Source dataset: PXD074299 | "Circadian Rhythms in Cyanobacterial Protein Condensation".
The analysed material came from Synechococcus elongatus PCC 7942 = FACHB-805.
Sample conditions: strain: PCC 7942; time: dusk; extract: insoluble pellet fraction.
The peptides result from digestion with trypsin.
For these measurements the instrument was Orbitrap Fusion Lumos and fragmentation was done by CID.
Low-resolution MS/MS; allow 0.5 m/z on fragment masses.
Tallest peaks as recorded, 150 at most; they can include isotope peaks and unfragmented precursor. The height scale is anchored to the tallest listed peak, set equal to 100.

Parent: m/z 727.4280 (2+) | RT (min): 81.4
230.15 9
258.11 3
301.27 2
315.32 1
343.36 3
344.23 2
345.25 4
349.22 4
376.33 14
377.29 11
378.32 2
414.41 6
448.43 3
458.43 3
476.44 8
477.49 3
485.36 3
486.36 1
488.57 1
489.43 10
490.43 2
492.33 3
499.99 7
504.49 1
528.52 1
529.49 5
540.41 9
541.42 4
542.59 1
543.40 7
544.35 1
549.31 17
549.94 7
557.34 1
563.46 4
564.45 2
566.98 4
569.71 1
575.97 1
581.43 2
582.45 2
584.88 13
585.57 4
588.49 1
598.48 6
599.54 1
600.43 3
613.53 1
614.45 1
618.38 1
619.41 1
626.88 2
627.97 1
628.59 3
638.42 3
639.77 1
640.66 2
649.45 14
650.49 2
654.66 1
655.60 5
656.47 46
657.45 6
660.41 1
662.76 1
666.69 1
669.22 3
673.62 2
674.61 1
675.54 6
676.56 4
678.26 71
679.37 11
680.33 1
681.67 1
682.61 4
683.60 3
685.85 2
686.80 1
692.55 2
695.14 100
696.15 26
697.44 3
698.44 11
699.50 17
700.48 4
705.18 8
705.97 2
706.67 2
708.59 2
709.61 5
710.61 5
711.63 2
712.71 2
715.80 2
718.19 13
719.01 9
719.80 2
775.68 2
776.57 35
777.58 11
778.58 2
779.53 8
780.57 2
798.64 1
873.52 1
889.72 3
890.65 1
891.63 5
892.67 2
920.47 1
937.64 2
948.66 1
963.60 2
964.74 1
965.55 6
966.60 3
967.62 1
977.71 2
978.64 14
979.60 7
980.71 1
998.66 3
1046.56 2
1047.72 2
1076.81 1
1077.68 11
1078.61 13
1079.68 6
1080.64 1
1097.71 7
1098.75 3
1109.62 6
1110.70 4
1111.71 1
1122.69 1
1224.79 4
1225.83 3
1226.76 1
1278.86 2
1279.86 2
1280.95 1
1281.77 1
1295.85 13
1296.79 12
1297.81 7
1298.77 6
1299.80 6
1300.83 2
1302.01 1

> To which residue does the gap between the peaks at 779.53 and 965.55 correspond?
Spacing 186.02 -> tryptophan (W), residue mass 186.08.

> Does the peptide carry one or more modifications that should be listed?
Yes. Present: a TMT 6/10/11-plex tag on the N-terminus and a TMT 6/10/11-plex tag on K8.

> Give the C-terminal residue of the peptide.
It is lysine (K).

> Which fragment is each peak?
y(1) (376.33); y(2) (489.43); y(3) (675.54); y(4) (776.57); y(5) (891.63); y(6) (978.64); y(7) (1077.68); b(1) (377.29); b(2) (476.44); b(3) (563.46); b(4) (678.26); b(5) (779.53); b(6) (965.55); b(7) (1078.61); b(2)-H2O (458.43); a(1) (349.22); a(2) (448.43); b(1) isotope (378.32); b(2) isotope (477.49); y(2) isotope (490.43); b(3) isotope (564.45); b(4) isotope (679.37); y(4) isotope (777.58); b(5) isotope (780.57); y(5) isotope (892.67); b(6) isotope (966.60); y(6) isotope (979.60); b(7) isotope (1079.68)

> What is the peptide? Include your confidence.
{"[TMT6plex]-FVSDTWLK[TMT6plex]": "99%"}

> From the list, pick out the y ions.
y1, y2, y3, y4, y5, y6 and y7.